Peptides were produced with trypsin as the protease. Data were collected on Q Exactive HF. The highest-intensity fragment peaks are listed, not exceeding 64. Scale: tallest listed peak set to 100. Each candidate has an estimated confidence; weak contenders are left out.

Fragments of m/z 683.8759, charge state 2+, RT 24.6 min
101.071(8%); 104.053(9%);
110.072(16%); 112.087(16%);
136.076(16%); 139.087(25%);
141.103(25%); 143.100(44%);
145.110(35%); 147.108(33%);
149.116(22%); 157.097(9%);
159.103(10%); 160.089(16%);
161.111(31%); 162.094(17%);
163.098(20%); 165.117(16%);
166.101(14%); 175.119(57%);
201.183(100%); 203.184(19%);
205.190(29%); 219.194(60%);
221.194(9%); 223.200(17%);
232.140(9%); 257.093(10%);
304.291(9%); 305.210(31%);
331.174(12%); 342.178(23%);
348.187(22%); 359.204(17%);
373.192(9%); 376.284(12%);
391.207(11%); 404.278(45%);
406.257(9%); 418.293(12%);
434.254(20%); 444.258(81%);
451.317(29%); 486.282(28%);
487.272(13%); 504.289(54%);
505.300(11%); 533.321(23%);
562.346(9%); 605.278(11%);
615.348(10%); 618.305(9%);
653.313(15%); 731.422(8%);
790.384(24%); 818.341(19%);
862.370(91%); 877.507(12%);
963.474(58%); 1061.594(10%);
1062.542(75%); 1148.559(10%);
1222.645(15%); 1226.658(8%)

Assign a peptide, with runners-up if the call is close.
(itraq8)-VTLMQMPSR
Confidence: confident, 99%

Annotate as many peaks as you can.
{"y8": 963.474, "y1": 175.119, "b1": 404.278, "tag ion": 305.210, "y3-NH3": 342.178, "y3": 359.204, "imm. R-NH3": 112.087, "b5": 877.507, "a1": 376.284, "imm. M": 104.053, "y5": 618.305, "imm. Q": 101.071}

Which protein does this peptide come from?
Eukaryotic translation initiation factor 3 subunit B (EIF3B, A0A3Q1EAN6), residues 360 to 368.

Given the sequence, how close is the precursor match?
That is an error of -3.1 ppm, since the calculated m/z is 683.8780.

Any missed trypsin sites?
None were missed.

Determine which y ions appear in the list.
y1, y3, y5 and y8.